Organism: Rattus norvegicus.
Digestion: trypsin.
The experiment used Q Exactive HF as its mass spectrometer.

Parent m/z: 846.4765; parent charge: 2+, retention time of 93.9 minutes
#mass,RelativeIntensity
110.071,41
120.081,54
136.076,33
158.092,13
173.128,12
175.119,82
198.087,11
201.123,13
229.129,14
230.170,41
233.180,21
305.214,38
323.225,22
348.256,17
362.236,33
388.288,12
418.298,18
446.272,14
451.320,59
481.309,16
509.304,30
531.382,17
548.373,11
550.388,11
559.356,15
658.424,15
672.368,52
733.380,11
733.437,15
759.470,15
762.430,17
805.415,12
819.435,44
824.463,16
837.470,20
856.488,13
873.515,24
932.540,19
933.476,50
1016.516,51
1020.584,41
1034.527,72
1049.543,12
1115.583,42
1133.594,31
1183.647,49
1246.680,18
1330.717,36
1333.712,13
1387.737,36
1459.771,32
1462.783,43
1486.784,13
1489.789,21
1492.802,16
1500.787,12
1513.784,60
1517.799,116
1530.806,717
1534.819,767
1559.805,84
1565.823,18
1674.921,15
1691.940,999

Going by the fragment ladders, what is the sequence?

At charge 2+, a precursor m/z of 846.4765 gives a neutral mass of 1690.938 Da.

y ladder, read from the C-terminal end, beginning with water plus a proton (19.018):
y1 175.119: +156.101 = R
y 446.272: +271.153 = a gap, not read here
y 559.356: +113.084 = L/I
y 658.424: +99.068 = V
y 759.470: +101.046 = T
y 873.515: +114.045 = N
y 1020.584: +147.069 = F
y 1183.647: +163.063 = Y
y 1330.717: +147.070 = F
MH+ minus the last y ion: 361.23 = G with the terminal +304.21

From a start of one proton (1.007), the b ions read from the N-terminal end:
b1 362.236: +361.229 = G with the terminal +304.21
b2 509.304: +147.068 = F
b3 672.368: +163.064 = Y
b4 819.435: +147.067 = F
b5 933.476: +114.041 = N
b6 1034.527: +101.051 = T
b7 1133.594: +99.067 = V
b8 1246.680: +113.086 = L/I
b9 1333.712: +87.032 = S
Delta mass, final b ion to full peptide (MH+ minus water): 340.22 = a gap, not read here

Given the precursor mass, the b ion at 1333.712 and the y ion at 175.119 break bonds that are 184.12 apart: a gap that may be A + L/I (this step gives no order)

Putting the steps together: (tmtpro)-GFYFNTVLS[184.12]R. This is not a full sequence. Leu and Ile weigh the same, so both are written L.

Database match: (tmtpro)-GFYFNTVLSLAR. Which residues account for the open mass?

The gap of 184.12 is LA, calculated 184.121.
Whole peptide: calculated 1690.937 Da, measured 1690.938.

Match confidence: confident, 99%
What each peak is:
ion	m/z
immonium F	120.08
immonium Y	136.08
y(1)-NH3	158.09
y(1)	175.12
y(2)-NH3	229.13
tag ion	305.21
b(1)	362.24
y(4)	446.27
a(2)	481.31
b(2)	509.30
y(5)	559.36
y(6)	658.42
b(3)	672.37
y(7)	759.47
b(4)	819.44
p-H2O(2+)	837.47
y(8)-NH3	856.49
y(8)	873.52
b(5)	933.48
b(6)-H2O	1016.52
y(9)	1020.58
b(6)	1034.53
b(7)-H2O	1115.58
b(7)	1133.59
y(10)	1183.65
b(8)	1246.68
y(11)	1330.72
b(9)	1333.71
p	1691.94